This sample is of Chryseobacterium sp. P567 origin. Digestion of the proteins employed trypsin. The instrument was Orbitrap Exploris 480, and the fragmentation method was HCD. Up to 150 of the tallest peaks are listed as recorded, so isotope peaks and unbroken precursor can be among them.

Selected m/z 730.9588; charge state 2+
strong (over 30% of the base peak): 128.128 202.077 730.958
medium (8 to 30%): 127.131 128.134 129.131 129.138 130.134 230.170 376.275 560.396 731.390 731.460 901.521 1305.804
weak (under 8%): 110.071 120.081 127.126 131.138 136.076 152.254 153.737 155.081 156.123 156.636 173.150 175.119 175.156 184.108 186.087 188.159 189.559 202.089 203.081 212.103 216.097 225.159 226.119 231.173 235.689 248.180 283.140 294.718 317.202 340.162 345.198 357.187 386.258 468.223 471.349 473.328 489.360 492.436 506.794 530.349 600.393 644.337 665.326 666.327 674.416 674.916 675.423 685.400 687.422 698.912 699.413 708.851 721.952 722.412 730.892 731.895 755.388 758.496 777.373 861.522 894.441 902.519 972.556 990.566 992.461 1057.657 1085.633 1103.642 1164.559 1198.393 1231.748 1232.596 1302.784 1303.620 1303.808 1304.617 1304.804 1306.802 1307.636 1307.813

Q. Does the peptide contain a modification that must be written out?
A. Yes, the following: a TMT 6/10/11-plex tag on K2 and a TMT 6/10/11-plex tag on K9.

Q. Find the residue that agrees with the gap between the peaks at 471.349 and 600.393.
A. A gap of 129.044 fits glutamate (E), residue mass 129.043.

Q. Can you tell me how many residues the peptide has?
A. Peptide length = 9 residues.

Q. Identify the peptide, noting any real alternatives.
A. IK[TMT6plex]ESVDALK[TMT6plex] (confidence 99%)

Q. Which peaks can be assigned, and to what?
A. 730.958: precursor^2, 128.128: tag reporter, 128.134: tag reporter, 731.460: precursor^2 13C, 127.131: tag reporter, 129.138: tag reporter, 230.170: tag ion, 130.134: tag reporter, 129.131: tag reporter, 560.396: y3, 901.521: b6, 376.275: y1, 674.416: y8^2, 1085.633: b8, 972.556: b7, 721.952: precursor-18^2, 990.566: y7, 489.360: y2, 861.522: y6, 902.519: b6 13C, 600.393: b3, 687.422: b4, 471.349: b2, 674.916: y8^2 13C, 131.138: tag reporter, 231.173: tag ion 13C, 127.126: tag reporter

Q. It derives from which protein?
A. BON domain-containing protein (EU348_04810, A0A411DJK4, Chryseobacterium indologenes), residues 143 to 151; the same sequence is also encoded elsewhere (other genes: 1).

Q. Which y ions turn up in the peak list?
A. y1, y2, y3, y6, y7 and y8.